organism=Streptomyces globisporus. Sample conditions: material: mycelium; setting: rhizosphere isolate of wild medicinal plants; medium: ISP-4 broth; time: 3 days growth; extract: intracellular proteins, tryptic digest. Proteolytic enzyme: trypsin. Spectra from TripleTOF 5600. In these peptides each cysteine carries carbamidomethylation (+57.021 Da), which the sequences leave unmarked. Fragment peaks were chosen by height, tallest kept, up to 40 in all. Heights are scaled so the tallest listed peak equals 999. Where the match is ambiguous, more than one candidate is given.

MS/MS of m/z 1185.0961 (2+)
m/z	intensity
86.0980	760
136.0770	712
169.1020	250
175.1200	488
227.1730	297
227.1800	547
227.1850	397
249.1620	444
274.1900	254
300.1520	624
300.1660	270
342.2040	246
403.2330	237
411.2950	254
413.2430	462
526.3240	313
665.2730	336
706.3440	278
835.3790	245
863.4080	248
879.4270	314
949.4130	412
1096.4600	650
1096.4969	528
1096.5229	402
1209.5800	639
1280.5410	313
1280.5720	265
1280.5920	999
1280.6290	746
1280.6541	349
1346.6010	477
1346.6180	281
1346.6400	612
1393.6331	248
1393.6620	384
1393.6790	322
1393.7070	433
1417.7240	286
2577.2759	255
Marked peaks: 86.0980 (L/I immonium); 136.0770 (Y immonium); 175.1200 (y1); 249.1620 (a2); 274.1900 (y2); 403.2330 (y3); 413.2430 (int LGEL); 706.3440 (y6); 835.3790 (y7); 863.4080 (b8); 949.4130 (y8); 1096.4969 (y9); 1209.5800 (y10); 1280.6290 (y11); 1393.7070 (y12)
Leading candidate: LYEASLGELIALFNETSDEVR
Reliability: 99%
Alternatives: none
Modified residues: none; Precursor mass error: -0.9 ppm; Protein match: Phosphohistidine phosphatase SixA (SGL43_04708, A0ABM9H228); Position in protein: 47-67; Organism: Streptomyces globisporus; Residues whose order the peaks leave open: L1-E8, T16-D18